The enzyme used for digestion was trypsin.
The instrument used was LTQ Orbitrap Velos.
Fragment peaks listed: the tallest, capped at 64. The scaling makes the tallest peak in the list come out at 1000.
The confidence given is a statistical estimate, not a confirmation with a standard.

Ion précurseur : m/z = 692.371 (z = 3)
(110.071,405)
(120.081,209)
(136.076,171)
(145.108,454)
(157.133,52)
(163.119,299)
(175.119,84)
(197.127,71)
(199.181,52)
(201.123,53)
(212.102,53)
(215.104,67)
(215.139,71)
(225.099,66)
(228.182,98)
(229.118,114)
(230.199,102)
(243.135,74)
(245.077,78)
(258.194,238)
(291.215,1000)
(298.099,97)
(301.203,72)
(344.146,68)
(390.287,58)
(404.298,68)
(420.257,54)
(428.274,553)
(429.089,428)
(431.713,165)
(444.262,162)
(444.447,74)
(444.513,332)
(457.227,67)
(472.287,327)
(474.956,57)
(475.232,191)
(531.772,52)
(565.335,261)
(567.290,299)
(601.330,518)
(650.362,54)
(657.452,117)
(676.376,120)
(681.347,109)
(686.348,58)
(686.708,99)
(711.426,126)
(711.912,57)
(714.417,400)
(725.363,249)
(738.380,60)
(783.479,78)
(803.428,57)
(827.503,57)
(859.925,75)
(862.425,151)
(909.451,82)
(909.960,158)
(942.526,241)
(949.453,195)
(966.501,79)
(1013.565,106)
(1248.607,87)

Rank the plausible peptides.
{"[iTRAQ4plex]-IVDEILDALSHC[Carbamidomethyl]HHK[iTRAQ4plex]": "99%"}

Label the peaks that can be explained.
[(291.215, "y1+"), (428.274, "y2+"), (565.335, "y3+"), (725.363, "y4+"), (862.425, "y5+"), (431.713, "y5++"), (949.453, "y6+"), (475.232, "y6++"), (531.772, "y7++"), (567.290, "y8++"), (1248.607, "y9+"), (681.347, "y10++"), (859.925, "y13++"), (909.451, "y14++"), (258.194, "b1+"), (472.287, "b3+"), (601.330, "b4+"), (714.417, "b5+"), (827.503, "b6+"), (942.526, "b7+"), (1013.565, "b8+"), (230.199, "a1+"), (201.123, "LS internal"), (215.104, "VD internal"), (215.139, "EI-CO internal"), (225.099, "SH internal"), (229.118, "LD internal"), (243.135, "EI internal"), (245.077, "DE internal"), (298.099, "HC[Carbamidomethyl] internal"), (344.146, "VDE internal"), (457.227, "VDEI internal"), (110.071, "H immonium"), (145.108, "cleaved tag"), (909.960, "y14++ 13C")]

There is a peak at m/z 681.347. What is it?
Peak at m/z 681.347, assigned y10++: the last 10 residues (LDALSHCHHK), charge 2+.

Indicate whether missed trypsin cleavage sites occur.
Zero missed sites.